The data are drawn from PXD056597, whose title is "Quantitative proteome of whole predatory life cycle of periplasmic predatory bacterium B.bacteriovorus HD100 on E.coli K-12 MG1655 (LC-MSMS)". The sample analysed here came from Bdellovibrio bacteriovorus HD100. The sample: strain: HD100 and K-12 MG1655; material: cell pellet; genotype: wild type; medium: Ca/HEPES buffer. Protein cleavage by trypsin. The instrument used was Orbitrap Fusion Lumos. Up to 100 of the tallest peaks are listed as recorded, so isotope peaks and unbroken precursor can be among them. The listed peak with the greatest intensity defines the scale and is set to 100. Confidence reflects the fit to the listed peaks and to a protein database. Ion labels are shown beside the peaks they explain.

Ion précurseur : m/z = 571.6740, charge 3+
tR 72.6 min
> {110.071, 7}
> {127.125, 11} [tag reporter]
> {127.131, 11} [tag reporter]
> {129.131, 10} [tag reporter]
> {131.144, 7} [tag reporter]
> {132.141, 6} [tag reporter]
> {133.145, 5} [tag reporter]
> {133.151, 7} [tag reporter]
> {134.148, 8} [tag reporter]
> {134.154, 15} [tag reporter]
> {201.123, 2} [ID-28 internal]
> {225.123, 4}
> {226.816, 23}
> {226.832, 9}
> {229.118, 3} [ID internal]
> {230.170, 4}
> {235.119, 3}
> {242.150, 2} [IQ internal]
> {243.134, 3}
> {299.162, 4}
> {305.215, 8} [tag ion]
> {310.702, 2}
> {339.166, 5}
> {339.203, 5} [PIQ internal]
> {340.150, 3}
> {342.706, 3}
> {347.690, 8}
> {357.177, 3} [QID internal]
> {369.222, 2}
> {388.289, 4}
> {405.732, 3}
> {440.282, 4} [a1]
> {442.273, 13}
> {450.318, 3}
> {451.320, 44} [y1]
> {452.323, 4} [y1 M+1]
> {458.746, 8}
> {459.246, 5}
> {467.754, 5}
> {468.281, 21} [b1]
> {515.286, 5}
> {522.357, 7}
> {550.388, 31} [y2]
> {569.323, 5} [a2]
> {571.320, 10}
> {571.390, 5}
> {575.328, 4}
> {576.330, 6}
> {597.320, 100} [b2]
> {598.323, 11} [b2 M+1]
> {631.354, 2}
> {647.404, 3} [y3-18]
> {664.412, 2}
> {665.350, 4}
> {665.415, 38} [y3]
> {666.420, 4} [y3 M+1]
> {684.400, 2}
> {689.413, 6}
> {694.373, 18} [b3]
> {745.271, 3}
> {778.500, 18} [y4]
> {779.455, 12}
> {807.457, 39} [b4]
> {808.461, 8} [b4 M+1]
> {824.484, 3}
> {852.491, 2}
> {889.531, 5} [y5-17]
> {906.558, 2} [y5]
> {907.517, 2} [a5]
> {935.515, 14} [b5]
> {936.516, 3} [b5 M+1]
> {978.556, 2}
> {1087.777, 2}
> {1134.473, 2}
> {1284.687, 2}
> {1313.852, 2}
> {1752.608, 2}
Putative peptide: [TMTpro]-YEPIQIDVK[TMTpro]
P(correct): 99%
Molecular formula: C67[13C]14H131N13[15N]4O22
Intensity explained: 70%
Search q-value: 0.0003
Organism: Bdellovibrio bacteriovorus
Measured neutral mass: 1712.000 Da
Residues whose order the peaks leave open: none